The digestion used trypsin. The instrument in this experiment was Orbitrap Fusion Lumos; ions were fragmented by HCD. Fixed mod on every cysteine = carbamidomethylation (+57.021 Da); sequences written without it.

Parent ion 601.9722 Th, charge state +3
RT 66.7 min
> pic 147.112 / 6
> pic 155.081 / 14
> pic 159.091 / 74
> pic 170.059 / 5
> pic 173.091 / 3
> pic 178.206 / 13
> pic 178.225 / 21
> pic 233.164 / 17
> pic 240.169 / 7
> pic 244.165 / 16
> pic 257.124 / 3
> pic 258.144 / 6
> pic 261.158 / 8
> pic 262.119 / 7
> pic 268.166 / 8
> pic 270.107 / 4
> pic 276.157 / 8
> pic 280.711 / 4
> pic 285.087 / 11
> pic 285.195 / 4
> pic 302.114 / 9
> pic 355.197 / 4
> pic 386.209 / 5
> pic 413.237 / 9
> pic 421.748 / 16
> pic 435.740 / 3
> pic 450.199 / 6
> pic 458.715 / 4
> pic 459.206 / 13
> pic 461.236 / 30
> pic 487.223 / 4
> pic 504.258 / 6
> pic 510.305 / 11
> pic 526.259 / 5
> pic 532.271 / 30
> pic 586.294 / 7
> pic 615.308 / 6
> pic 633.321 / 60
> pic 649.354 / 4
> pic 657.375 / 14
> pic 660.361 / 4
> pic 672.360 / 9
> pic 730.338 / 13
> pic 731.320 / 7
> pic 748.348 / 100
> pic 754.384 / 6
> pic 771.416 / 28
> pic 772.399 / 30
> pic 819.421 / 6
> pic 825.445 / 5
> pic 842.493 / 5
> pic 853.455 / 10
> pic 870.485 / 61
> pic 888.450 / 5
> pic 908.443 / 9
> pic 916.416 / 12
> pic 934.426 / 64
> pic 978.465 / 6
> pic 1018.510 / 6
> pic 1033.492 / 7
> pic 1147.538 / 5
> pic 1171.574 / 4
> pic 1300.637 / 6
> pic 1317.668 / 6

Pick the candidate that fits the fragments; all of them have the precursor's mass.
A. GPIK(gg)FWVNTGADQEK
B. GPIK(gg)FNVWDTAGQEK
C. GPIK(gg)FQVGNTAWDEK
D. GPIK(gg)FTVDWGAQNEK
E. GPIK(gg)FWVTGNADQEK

It's B: GPIK(gg)FNVWDTAGQEK.

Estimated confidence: firm
Peak assignments:
y1+: 147.11
b2+: 155.08
immonium W: 159.09
int. TA: 173.09
a3+: 240.17
int. AGQ: 257.12
y2-H2O+: 258.14
int. FN: 262.12
b3+: 268.17
y2+: 276.16
int. WD: 302.11
b6++: 386.21
b7++: 435.74
y8-H2O++: 458.72
y8-NH3++: 459.21
y4+: 461.24
int. K(gg)FN: 504.26
b4+: 510.31
y5+: 532.27
b9++: 586.29
y6-H2O+: 615.31
y6+: 633.32
b5+: 657.38
y7-H2O+: 730.34
y7-NH3+: 731.32
y7+: 748.35
b6-NH3+: 754.38
b6+: 771.42
a7+: 842.49
b7-NH3+: 853.46
b7+: 870.49
y8-H2O+: 916.42
y8+: 934.43
y9+: 1033.49
y10+: 1147.54
b9+: 1171.57